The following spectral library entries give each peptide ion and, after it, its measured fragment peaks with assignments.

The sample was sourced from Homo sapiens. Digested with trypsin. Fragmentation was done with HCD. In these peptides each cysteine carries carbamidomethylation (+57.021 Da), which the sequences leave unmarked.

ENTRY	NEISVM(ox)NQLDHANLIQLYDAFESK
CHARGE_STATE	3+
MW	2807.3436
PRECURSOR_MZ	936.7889
        MZ     height assignment
   115.491          3
   120.082          8 immonium F
   129.103          7     y1-H2O
   136.076          4 immonium Y
   160.372          5
   171.078          4
   194.101          4
   199.072          9
   200.596          5
   213.127          5
   216.098         38         a2
   226.083         25     b2-H2O
   234.145         14         y2
   244.094        100         b2
   263.328          4
   294.951          7
   340.152          7     b3-NH3
   357.180         49         b3
   399.899          6
   426.204          7     b4-H2O
   507.072          6
   510.267          9
   522.931          7
   525.263          9     b5-H2O
   581.297          9         y5
   648.344          7
   690.642          8
   696.316         12         y6
   798.882         28
   859.386         35         y7
   899.066         10
   938.972         10      y16²⁺
   972.466         14         y8
   984.101          9
  1060.540          8
  1083.518         12     y9-NH3
  1099.509          9
  1100.522         35         y9
  1133.542         12      y19²⁺
  1134.052         31 y19²⁺ isotope
  1183.055         10      y20²⁺
  1194.604         11
  1213.607          8        y10
  1218.570          9
  1226.607         66      y21²⁺
  1239.571         10
  1251.618          9
  1283.120          8      y22²⁺
  1283.647         24
  2094.620          8
$$$$
Chance of being right: 0.99